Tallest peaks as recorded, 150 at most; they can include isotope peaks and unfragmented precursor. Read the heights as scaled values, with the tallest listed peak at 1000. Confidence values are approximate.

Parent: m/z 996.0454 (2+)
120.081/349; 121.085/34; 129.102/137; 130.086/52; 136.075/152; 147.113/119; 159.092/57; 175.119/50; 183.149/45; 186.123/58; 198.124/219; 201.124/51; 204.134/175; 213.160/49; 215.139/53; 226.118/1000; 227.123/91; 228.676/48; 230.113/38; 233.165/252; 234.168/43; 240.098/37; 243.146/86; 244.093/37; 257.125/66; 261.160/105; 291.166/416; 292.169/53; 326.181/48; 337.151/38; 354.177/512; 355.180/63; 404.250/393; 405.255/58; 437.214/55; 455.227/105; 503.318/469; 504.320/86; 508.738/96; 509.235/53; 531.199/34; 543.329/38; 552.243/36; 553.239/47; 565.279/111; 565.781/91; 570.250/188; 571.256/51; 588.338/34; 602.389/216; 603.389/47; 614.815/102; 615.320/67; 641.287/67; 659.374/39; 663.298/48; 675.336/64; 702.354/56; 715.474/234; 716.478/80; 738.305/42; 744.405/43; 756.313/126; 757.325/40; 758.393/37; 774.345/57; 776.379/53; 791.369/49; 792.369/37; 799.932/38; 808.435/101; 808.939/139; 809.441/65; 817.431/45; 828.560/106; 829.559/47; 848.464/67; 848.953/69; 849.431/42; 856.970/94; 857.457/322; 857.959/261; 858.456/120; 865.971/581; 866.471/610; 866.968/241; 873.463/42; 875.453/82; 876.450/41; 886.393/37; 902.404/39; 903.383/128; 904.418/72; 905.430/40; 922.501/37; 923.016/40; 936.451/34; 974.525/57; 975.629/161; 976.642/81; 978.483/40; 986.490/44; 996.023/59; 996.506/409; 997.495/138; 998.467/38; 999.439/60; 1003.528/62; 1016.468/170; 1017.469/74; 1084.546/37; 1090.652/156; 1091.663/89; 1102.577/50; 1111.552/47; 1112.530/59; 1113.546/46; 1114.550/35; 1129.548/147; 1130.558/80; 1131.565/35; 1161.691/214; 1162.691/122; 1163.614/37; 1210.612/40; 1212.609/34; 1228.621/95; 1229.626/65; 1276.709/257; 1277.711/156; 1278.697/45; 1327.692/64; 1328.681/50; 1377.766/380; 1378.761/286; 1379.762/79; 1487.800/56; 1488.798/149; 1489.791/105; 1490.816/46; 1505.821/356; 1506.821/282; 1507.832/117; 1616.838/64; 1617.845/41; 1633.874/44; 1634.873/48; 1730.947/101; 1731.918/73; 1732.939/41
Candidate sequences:
#1 FLPQQTDADFILVVLSGK	very strong
Mods: none; Precursor mass error: -0.6 ppm; Matched intensity: 71%; Bond coverage: 17 of 17; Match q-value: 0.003; Observed mass: 1990.076 Da; Peptide ends: one end was not made by the enzyme; Order taken from the database: none
Ion assignments:
- imm. F, 120.081
- imm. F isotope, 121.085
- y_1-18, 129.102
- y_1-17, 130.086
- y_1, 147.113
- y_2-18, 186.123
- PQ-28 internal, 198.124
- LS internal, 201.124
- y_2, 204.134
- LV internal, 213.160
- PQ internal, 226.118
- PQ internal isotope, 227.123
- QT internal, 230.113
- a_2, 233.165
- a_2 isotope, 234.168
- b_2-18, 243.146
- QQ internal, 257.125
- b_2, 261.160
- y_3, 291.166
- y_3 isotope, 292.169
- PQQ internal, 354.177
- PQQ internal isotope, 355.180
- y_4, 404.250
- y_4 isotope, 405.255
- PQQT internal, 455.227
- y_5, 503.318
- y_5 isotope, 504.320
- PQQTD internal, 570.250
- PQQTD internal isotope, 571.256
- y_6, 602.389
- y_6 isotope, 603.389
- PQQTDA internal, 641.287
- y_7, 715.474
- y_7 isotope, 716.478
- y_14-18^2, 744.405
- y_15-18^2, 808.435
- y_15-17^2, 808.939
- y_15-17^2 isotope, 809.441
- y_15^2, 817.431
- y_8, 828.560
- y_8 isotope, 829.559
- y_16-18^2, 856.970
- y_16-17^2, 857.457
- y_16-17^2 isotope, 857.959
- y_16-17^2 2nd isotope, 858.456
- y_16^2, 865.971
- y_16^2 isotope, 866.471
- y_16^2 2nd isotope, 866.968
- y_17^2, 922.501
- y_9, 975.629
- b_9-18, 998.467
- b_9-17, 999.439
- b_9, 1016.468
- b_9 isotope, 1017.469
- y_10, 1090.652
- y_10 isotope, 1091.663
- y_11, 1161.691
- y_11 isotope, 1162.691
- y_12, 1276.709
- y_12 isotope, 1277.711
- y_13, 1377.766
- y_13 isotope, 1378.761
- y_13 2nd isotope, 1379.762
- y_14-18, 1487.800
- y_14, 1505.821
- y_14 isotope, 1506.821
- y_14 2nd isotope, 1507.832
- y_15-17, 1616.838
- y_15-17 isotope, 1617.845
- y_15, 1633.874
- y_15 isotope, 1634.873
- y_16, 1730.947

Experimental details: Digestion enzyme: trypsin. The mass spectrometer used was Q Exactive HF, with HCD as the fragmentation method.